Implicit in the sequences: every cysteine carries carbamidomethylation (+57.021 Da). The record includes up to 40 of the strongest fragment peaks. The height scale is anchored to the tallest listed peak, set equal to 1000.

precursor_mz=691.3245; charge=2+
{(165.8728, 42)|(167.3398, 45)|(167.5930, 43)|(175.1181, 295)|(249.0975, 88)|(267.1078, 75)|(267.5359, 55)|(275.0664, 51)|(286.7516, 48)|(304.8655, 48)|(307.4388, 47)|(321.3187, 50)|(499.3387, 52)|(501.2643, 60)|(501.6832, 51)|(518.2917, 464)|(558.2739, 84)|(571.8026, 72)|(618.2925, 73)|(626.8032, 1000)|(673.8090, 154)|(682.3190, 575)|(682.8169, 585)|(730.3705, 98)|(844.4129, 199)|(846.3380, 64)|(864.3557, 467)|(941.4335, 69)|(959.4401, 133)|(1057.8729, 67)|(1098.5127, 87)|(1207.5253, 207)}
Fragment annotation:
y1: 175.1181
y4: 518.2917
y6: 730.3705
y7: 844.4129
y8: 959.4401
y9++: 558.2739
y10++: 626.8032
b2: 267.1078
b7: 864.3557
b10: 1207.5253
y4-NH3: 501.2643
y8-H2O: 941.4335
y9-NH3: 1098.5127
y10-NH3++: 618.2925
b2-H2O: 249.0975
b7-H2O: 846.3380
p-H2O++: 682.3190
p-NH3++: 682.8169
Candidate sequences:
1. EHRDNPDLTER (prob. 99%)
Calculated mass: 1380.6382 Da | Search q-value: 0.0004 | Species: Flavobacterium johnsoniae | Observed mass: 1380.634 Da

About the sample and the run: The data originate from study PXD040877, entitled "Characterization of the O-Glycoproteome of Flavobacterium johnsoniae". organism=Flavobacterium johnsoniae UW101. Recorded for this sample: strain: UW101; extract: SDS-PAGE gel bands, trypsin digest. Proteolysis was carried out with trypsin. MS used: Orbitrap Fusion Lumos.